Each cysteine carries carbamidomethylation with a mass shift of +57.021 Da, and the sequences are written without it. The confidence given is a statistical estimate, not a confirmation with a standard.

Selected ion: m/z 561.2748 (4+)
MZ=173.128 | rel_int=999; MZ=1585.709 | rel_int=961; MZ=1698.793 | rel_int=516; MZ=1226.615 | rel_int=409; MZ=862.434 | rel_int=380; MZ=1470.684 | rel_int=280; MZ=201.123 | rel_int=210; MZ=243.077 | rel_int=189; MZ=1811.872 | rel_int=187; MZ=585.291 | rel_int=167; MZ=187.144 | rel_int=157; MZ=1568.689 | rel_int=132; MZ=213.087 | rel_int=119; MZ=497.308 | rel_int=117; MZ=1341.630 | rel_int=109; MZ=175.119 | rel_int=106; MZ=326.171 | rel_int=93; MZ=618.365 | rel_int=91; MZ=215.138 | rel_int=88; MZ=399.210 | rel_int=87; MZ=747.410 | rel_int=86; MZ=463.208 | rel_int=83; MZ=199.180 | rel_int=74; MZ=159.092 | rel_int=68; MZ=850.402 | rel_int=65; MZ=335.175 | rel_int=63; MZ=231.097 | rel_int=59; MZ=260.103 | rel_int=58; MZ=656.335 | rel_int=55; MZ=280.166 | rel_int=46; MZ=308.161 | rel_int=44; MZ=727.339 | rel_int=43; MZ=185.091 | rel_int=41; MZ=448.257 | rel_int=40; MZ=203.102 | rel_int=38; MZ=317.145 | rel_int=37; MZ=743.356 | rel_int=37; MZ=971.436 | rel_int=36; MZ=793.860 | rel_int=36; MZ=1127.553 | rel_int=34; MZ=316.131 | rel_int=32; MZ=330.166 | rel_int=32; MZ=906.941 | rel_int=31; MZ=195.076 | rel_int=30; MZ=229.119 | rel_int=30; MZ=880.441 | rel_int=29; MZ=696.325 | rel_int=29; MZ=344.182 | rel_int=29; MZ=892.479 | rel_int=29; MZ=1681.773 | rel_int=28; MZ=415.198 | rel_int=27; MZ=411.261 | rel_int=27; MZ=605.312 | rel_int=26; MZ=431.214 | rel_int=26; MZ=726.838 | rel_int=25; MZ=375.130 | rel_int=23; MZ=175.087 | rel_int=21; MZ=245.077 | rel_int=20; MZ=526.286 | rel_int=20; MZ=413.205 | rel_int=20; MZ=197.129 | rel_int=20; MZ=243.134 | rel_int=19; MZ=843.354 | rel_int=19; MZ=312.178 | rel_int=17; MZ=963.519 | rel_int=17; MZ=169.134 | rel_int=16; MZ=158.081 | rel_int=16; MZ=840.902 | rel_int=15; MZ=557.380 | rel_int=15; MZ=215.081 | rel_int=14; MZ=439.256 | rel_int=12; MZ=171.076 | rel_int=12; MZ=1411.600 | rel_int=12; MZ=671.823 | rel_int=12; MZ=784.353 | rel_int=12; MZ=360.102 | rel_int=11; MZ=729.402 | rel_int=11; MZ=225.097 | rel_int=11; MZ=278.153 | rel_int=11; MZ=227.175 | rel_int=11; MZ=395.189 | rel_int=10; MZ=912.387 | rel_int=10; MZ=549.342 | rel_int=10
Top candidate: SIETLIDEDVRNNSAWSHR (confidence 99%)
Modifications: none | Error: -3.3 ppm | Intensity explained: 74% | Protein: Protein farnesyltransferase/geranylgeranyltransferase type-1 subunit alpha (SMACR_03092, A0A8S8ZDD7) | Protein positions: 392-410 | Stretches of unproven order: S1-I2, S14-A15
Identified fragments:
y1	175.119
y2	312.178
y3	399.210
y4	585.291
y6	743.356
y8	971.436
y9	1127.553
y10	1226.615
y11	1341.630
y12	1470.684
y13	1585.709
y14	1698.793
y15	1811.872
b2	201.123
b3	330.166
b4	431.214
y12-H2O 2+	726.838
y12-NH3 2+	727.339
y13-NH3	1568.689
y13-H2O 2+	784.353
y14-NH3	1681.773
y14-H2O 2+	840.902
b4-H2O	413.205
b5-H2O	526.286
a2	173.128
int(TL-CO)	187.144
int(TL-H2O)	197.129
int(LI-CO)	199.180
int(ET-CO)	203.102
int(ET-H2O)	213.087
int(TL)	215.138
int(SH)	225.097
int(LI)	227.175
int(ID)	229.119
int(ET)	231.097
int(IE)	243.134
int(DE)	245.077
int(IET-H2O)	326.171
int(IET)	344.182
int(DED)	360.102
Imm-W	159.092

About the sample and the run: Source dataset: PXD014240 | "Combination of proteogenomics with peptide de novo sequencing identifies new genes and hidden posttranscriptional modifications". The material is from Sordaria macrospora. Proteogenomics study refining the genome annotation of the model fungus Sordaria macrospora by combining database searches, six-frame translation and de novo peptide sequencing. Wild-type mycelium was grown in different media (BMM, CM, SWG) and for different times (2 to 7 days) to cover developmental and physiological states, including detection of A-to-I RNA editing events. Recorded for this sample: strain: R19027 (wild type); genotype: wild type; genome: PRJNA391581; material: mycelium; time: 7 days; medium: BMM liquid medium; method: trypsin digestion, pH 8. The proteins underwent trypsin digestion.